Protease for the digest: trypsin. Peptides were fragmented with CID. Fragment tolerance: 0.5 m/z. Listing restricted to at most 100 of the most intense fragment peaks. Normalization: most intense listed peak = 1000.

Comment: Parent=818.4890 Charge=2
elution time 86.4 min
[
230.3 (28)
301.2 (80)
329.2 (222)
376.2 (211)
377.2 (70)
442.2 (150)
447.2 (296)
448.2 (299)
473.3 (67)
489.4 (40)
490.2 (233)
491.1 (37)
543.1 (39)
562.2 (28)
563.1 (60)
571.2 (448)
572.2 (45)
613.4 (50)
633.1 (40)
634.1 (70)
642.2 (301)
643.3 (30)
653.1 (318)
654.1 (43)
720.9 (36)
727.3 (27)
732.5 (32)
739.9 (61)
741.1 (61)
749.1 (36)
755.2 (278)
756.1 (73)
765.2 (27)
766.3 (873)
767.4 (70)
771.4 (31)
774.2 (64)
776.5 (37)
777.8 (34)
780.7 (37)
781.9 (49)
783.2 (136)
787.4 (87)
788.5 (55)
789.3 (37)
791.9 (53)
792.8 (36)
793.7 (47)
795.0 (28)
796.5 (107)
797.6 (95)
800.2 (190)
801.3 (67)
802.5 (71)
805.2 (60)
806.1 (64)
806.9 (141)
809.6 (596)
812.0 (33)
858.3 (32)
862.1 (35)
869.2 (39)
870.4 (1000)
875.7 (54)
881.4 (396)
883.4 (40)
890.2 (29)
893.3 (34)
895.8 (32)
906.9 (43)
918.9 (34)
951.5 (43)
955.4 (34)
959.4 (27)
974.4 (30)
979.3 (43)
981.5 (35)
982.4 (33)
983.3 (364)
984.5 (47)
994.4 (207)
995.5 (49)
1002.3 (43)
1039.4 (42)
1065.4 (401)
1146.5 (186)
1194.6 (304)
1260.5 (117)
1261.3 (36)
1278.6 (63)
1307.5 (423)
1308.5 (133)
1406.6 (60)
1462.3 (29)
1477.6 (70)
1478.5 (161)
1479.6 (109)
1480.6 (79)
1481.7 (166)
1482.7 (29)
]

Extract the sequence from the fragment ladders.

For precursor m/z 818.4890 and charge 2+: neutral mass 1634.963 Da.

From a start of water plus a proton (19.018), the y ions read from the C-terminal end:
y1 376.2: +357.2 = K(+229.16)
y2 490.2: +114.0 = N
y3 653.1: +162.9 = Y
y4 766.3: +113.2 = L/I
y5 881.4: +115.1 = D
y6 994.4: +113.0 = L/I
y7 1065.4: +71.0 = A
y8 1194.6: +129.2 = E
y9 1307.5: +112.9 = L/I
The gap from the last y ion to the whole peptide (MH+) is 328.5, which corresponds to V with the terminal +229.16

The b series goes from the N-terminus, and its starting value is a proton (1.007):
b1 329.2: +328.2 = V with the terminal +229.16
b2 442.2: +113.0 = L/I
b3 571.2: +129.0 = E
b4 642.2: +71.0 = A
b5 755.2: +113.0 = L/I
b6 870.4: +115.2 = D
b7 983.3: +112.9 = L/I
b8 1146.5: +163.2 = Y
b9 1260.5: +114.0 = N
Final b -> MH+ less water: 357.5 = K(+229.16)

The spectrum is assigned to (+229.16)-VLEALDLYNK(+229.16), calculated mass 1634.965 Da. The masses do not tell L from I, so that choice is not read from the ladders.

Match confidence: very high
Ions assigned: 376.2 = y1 | 490.2 = y2 | 653.1 = y3 | 766.3 = y4 | 881.4 = y5 | 994.4 = y6 | 1065.4 = y7 | 1194.6 = y8 | 1307.5 = y9 | 329.2 = b1 | 442.2 = b2 | 571.2 = b3 | 642.2 = b4 | 755.2 = b5 | 870.4 = b6 | 983.3 = b7 | 1146.5 = b8 | 1260.5 = b9 | 301.2 = a1 | 543.1 = a3 | 809.6 = p-H2O²⁺ | 377.2 = y1 iso1 | 491.1 = y2 iso1 | 572.2 = b3 iso1 | 643.3 = b4 iso1 | 654.1 = y3 iso1 | 756.1 = b5 iso1 | 767.4 = y4 iso1 | 995.5 = y6 iso1 | 1261.3 = b9 iso1 | 1308.5 = y9 iso1